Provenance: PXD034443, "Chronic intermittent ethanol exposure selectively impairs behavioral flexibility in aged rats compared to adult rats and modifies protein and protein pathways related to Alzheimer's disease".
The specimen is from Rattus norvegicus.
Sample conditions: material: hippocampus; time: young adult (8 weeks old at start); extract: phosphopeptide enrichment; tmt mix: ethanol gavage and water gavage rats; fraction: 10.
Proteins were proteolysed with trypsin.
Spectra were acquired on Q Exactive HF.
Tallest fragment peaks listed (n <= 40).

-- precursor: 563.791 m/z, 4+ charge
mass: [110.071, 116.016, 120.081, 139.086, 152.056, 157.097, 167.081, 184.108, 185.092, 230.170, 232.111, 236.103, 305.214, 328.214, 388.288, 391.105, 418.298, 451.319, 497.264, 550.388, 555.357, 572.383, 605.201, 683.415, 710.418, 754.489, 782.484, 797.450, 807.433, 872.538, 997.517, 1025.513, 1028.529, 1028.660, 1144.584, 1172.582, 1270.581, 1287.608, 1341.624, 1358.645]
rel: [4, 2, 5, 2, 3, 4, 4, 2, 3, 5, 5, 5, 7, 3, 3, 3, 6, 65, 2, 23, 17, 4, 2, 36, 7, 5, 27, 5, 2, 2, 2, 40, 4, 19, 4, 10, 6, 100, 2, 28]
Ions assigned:
mz,ion
451.319,y1 +K[TMTpro]
550.388,y2 +V
710.418,y3 +C[Carbamidomethyl]
797.450,y4 +S
418.298,b1 +[TMTpro]-L
555.357,b2 +H
683.415,b3 +Q
782.484,b4 +V
1025.513,b5 +Y[Phospho]
1172.582,b6 +F
1287.608,b7 +D
1358.645,b8 +A
1270.581,b7-NH3
1341.624,b8-NH3
754.489,a4
997.517,a5
1144.584,a6
157.097,internal PS-CO
167.081,internal PS-H2O
185.092,internal PS
391.105,internal Y[Phospho]F
605.201,internal VY[Phospho]FD
110.071,imm H
120.081,imm F
305.214,tag ion
Suggested sequence: [TMTpro]-LHQVY[Phospho]FDAPSC[Carbamidomethyl]VK[TMTpro]
Estimated confidence: 99%
Elemental formula: C87[13C]14H157N20[15N]4O29PS; Calculated monoisotopic mass: 2251.1358 Da; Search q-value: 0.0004; Protein's organism: Rattus norvegicus; Order taken from the database: none